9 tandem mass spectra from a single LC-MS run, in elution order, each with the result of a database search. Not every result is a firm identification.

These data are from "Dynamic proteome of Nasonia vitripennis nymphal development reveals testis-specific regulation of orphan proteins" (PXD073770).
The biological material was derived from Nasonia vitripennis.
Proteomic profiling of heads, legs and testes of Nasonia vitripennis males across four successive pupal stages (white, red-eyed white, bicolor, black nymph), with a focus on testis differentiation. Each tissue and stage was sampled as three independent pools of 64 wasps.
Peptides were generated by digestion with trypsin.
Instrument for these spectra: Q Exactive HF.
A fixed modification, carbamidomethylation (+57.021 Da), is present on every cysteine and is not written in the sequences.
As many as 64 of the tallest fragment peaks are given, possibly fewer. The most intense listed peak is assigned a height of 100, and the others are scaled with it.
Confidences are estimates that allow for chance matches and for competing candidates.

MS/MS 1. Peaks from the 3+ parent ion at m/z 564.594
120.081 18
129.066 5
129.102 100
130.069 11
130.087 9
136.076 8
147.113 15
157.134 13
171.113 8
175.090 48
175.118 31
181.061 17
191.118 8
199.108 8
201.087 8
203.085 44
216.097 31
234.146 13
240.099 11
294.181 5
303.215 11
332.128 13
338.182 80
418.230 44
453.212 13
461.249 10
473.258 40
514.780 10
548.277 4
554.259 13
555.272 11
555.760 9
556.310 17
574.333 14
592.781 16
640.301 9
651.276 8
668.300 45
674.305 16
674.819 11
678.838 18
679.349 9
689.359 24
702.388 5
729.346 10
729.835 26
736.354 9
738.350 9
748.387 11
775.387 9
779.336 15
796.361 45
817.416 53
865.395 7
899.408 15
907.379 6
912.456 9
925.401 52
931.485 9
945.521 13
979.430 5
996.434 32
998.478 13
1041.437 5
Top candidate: SQQYSNAHEEVPSSK picked at isotope +1
Conf.: very strong
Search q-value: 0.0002; Protein: RRM domain-containing protein (A0A7M7G434); Organism: Nasonia vitripennis
Ions assigned: 129.102 y1-H2O | 130.087 y1-NH3 | 136.076 Imm-Y | 147.113 y1 | 216.097 b2 | 234.146 y2 | 418.230 y4 | 592.781 y11²⁺ | 674.305 y12²⁺ | 729.346 y13-H2O²⁺ | 729.835 y13-NH3²⁺ | 738.350 y13²⁺ | 775.387 y7 | 779.336 b7 | 912.456 y8

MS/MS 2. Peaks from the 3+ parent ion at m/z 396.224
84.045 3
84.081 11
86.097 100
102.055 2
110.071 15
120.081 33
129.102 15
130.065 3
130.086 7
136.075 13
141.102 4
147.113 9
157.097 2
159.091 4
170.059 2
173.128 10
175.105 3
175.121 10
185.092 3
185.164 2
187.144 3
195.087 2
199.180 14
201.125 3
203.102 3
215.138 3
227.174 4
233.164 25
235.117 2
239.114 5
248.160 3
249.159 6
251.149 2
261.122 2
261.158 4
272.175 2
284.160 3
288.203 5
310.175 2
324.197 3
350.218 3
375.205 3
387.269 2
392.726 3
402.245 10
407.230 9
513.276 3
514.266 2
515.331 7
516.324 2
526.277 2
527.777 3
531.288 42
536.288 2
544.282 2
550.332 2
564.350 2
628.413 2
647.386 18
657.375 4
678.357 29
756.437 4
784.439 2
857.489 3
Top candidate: IWTHPYVLR picked at isotope +2
Conf.: strong
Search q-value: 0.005
Ions assigned: 86.097 Imm-L/I | 110.071 Imm-H | 136.075 Imm-Y | 159.091 Imm-W | 175.121 y1 | 272.175 a2 | 288.203 y2 | 324.197 y5²⁺ | 387.269 y3 | 392.726 y6²⁺ | 527.777 y8-NH3²⁺ | 536.288 y8²⁺ | 550.332 y4 | 647.386 y5 | 784.439 y6

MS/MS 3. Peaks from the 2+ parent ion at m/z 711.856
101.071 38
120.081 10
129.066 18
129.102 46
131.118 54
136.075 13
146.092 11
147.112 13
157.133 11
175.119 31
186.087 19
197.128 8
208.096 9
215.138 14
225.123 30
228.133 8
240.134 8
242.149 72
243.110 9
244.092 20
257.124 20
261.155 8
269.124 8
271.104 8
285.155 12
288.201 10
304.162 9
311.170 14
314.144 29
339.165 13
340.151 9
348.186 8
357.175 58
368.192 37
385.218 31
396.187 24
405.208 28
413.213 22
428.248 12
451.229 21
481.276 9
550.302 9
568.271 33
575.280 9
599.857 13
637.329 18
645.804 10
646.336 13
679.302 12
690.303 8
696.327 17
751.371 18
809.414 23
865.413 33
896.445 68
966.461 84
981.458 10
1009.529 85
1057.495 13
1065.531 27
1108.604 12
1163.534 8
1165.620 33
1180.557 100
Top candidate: LQDVTNNSVFER picked at isotope +1
Conf.: very strong
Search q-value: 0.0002; Protein: Fatty acyl-CoA reductase (100115711, A0A7M7G670); Organism: Nasonia vitripennis
Ions assigned: 101.071 Imm-Q | 120.081 Imm-F | 175.119 y1 | 225.123 b2-NH3 | 242.149 b2 | 304.162 y2 | 339.165 b3-H2O | 340.151 b3-NH3 | 357.175 b3 | 451.229 y3 | 550.302 y4 | 637.329 y5 | 645.804 y11-H2O²⁺ | 751.371 y6 | 865.413 y7 | 966.461 y8 | 1065.531 y9 | 1163.534 y10-NH3 | 1180.557 y10

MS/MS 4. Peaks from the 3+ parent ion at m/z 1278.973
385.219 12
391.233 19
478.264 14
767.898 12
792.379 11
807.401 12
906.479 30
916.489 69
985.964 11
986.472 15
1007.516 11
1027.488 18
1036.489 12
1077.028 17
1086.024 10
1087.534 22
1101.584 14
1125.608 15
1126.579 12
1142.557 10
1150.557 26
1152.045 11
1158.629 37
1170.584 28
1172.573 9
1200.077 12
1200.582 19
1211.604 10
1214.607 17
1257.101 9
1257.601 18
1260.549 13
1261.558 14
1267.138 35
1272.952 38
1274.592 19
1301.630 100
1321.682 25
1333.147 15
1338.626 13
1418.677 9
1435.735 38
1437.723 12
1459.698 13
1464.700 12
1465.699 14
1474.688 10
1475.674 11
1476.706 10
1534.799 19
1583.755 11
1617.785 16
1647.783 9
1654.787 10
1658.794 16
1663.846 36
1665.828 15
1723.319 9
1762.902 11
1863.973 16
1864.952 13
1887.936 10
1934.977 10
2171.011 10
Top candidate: IRDGVHEVTYMPGQAGSTATVEVNYGGKPVQNSPFK picked at isotope +1
Conf.: very strong
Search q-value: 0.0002
Ions assigned: 385.219 b3 | 391.233 y3 | 478.264 y4 | 767.898 y14²⁺ | 792.379 b14²⁺ | 807.401 b7 | 906.479 b8 | 916.489 y8 | 985.964 b19²⁺ | 986.472 b19²⁺ isotope | 1007.516 b9 | 1027.488 b20-H2O²⁺ | 1036.489 b20²⁺ | 1077.028 b21-H2O²⁺ | 1086.024 b21²⁺ | 1101.584 y10 | 1150.557 b22²⁺ | 1158.629 y11 | 1170.584 b10 | 1200.077 b23²⁺ | 1200.582 b23²⁺ isotope | 1257.101 b24²⁺ | 1257.601 b24²⁺ isotope | 1267.138 y25²⁺ | 1272.952 parent-NH3³⁺ | 1301.630 b11 | 1321.682 y12 | 1338.626 b25²⁺ | 1418.677 y13-NH3 | 1435.735 y13 | 1459.698 b28²⁺ | 1464.700 y28²⁺ | 1534.799 y14 | 1583.755 b14 | 1654.787 b15 | 1663.846 y15 | 1762.902 y16 | 1863.973 y17 | 1934.977 y18 | 2171.011 b21

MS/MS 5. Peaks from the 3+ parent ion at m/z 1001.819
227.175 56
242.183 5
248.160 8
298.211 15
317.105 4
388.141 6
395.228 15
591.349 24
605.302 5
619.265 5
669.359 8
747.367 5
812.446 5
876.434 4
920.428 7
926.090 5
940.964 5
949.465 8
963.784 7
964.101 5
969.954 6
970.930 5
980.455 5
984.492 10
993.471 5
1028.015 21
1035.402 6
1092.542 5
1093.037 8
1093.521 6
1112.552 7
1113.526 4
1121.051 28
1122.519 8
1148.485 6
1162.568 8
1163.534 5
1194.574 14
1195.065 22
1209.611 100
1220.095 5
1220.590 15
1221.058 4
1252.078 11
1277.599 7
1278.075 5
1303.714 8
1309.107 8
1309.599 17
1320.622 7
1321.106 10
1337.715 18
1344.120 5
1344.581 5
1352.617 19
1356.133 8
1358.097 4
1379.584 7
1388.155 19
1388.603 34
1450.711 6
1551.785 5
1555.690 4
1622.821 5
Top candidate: ILASNDM[Oxidation]GESSEEATLKPYTEQPVFTK picked at isotope +2
Conf.: very strong
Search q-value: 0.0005
Ions assigned: 227.175 b2 | 248.160 y2 | 298.211 b3 | 395.228 y3 | 591.349 y5 | 605.302 y10²⁺ | 669.359 y11²⁺ | 984.492 y17²⁺ | 1028.015 y18²⁺ | 1092.542 y19²⁺ | 1093.037 y19²⁺ isotope | 1112.552 y9 | 1121.051 y20²⁺ | 1162.568 y21-CH4SO²⁺ | 1194.574 y21²⁺ | 1209.611 y10 | 1252.078 y22²⁺ | 1309.107 y23²⁺ | 1309.599 y23²⁺ isotope | 1320.622 y24-CH4SO²⁺ | 1337.715 y11 | 1344.120 y24-NH3²⁺ | 1352.617 y24²⁺ | 1356.133 y25-CH4SO²⁺ | 1388.155 y25²⁺

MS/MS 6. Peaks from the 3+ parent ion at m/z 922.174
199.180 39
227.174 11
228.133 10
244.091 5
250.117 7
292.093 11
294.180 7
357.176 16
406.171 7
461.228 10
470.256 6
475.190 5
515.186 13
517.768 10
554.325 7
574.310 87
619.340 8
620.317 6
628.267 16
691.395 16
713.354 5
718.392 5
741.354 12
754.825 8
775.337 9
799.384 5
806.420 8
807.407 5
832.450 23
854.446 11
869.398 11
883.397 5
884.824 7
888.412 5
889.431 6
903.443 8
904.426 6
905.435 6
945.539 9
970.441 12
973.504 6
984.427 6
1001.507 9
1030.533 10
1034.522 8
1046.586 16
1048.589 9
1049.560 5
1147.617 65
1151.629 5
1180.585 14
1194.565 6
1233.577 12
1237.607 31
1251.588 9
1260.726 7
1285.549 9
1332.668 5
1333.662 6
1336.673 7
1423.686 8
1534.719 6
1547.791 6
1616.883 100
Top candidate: TLTLM[Oxidation]SRTNIIQHLCRFSILSNK picked at isotope +2
Conf.: very weak
Ions assigned: 517.768 b9²⁺ | 574.310 b10²⁺ | 619.340 y10²⁺ | 1034.522 b9 | 1147.617 b10

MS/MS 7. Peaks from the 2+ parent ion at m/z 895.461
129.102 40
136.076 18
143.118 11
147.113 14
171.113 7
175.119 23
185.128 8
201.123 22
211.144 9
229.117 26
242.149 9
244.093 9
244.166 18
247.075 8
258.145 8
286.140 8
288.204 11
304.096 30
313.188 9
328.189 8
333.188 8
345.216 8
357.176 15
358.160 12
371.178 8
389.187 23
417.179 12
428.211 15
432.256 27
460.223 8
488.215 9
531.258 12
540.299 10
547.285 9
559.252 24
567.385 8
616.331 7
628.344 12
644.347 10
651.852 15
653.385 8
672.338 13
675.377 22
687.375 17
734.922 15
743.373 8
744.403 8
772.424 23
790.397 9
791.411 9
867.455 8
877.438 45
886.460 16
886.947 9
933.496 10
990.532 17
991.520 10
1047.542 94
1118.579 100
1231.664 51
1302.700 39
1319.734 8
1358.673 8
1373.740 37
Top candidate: MDGIAALAGISDKDVASR
Conf.: very strong
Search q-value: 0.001; Protein: Elongation factor 1-delta (100117276, A0A7M7LIX1); Organism: Nasonia vitripennis; Cleavage: one end was not made by the enzyme
Ions assigned: 143.118 int(GI-CO) | 171.113 int(GI) | 175.119 y1 | 185.128 int(IA) | 201.123 int(IS) | 242.149 int(GIA) | 247.075 b2 | 258.145 int(GIS) | 286.140 int(DGI) | 304.096 b3 | 313.188 int(GIAA) | 333.188 y3 | 357.176 int(DGIA) | 389.187 a4 | 417.179 b4 | 432.256 y4 | 460.223 a5 | 488.215 b5 | 531.258 a6 | 547.285 y5 | 559.252 b6 | 616.331 y12²⁺ | 644.347 a7 | 651.852 y13²⁺ | 672.338 b7 | 675.377 y6 | 687.375 y14²⁺ | 743.373 b8 | 772.424 y16²⁺ | 790.397 y7 | 877.438 y8 | 886.460 parent-H2O²⁺ | 886.947 parent-NH3²⁺ | 990.532 y9 | 1047.542 y10 | 1118.579 y11 | 1231.664 y12 | 1302.700 y13 | 1358.673 b14 | 1373.740 y14

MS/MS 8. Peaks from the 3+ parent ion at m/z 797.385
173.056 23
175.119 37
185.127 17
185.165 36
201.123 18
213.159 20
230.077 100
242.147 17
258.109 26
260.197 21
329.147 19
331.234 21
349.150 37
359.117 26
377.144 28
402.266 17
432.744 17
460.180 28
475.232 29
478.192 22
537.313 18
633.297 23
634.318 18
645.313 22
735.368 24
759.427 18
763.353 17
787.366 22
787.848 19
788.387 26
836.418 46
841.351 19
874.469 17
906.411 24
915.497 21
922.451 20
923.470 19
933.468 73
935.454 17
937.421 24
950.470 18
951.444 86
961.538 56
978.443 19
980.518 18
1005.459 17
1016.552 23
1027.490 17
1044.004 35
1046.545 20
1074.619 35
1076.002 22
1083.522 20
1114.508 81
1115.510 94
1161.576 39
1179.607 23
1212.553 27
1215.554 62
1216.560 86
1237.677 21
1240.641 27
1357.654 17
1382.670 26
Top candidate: GAEAFASYN[Deamidated]GELYTGVHGGYVVK
Conf.: moderate
Ions assigned: 258.109 b3 | 329.147 b4 | 759.427 y7 | 788.387 y15-H2O²⁺ | 915.497 y9 | 922.451 y17²⁺ | 1016.552 y10 | 1179.607 y11

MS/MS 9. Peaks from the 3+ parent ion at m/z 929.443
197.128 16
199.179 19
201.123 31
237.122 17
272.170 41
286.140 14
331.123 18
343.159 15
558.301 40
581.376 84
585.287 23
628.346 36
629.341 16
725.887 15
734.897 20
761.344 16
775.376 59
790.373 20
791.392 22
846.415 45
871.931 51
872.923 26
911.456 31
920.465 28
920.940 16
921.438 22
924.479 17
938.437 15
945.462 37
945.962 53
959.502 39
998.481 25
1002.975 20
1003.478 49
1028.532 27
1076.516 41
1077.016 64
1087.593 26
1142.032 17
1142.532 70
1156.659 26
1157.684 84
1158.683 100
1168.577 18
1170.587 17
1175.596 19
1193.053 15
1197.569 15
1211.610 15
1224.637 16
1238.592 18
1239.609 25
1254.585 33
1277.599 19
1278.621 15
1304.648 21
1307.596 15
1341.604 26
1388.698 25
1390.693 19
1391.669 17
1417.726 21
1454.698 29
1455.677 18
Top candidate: GIDNTMFDFPYEEHKLAPLECTR picked at isotope +3
Conf.: strong
Could also be: GIDN[Deamidated]TMFDFPYEEHKLAPLECTR picked at isotope +2 (very weak)
The extra dalton could be deamidation or an isotope peak.
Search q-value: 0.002
Ions assigned, assuming the first: 286.140 b3 | 331.123 int(DNT) | 343.159 int(IDN) | 775.376 y6 | 846.415 y7 | 871.931 y14²⁺ | 945.462 y15²⁺ | 945.962 y15²⁺ isotope | 959.502 y8 | 1002.975 y16²⁺ | 1003.478 y16²⁺ isotope | 1076.516 y17²⁺ | 1077.016 y17²⁺ isotope | 1087.593 y9 | 1142.032 y18²⁺ | 1142.532 y18²⁺ isotope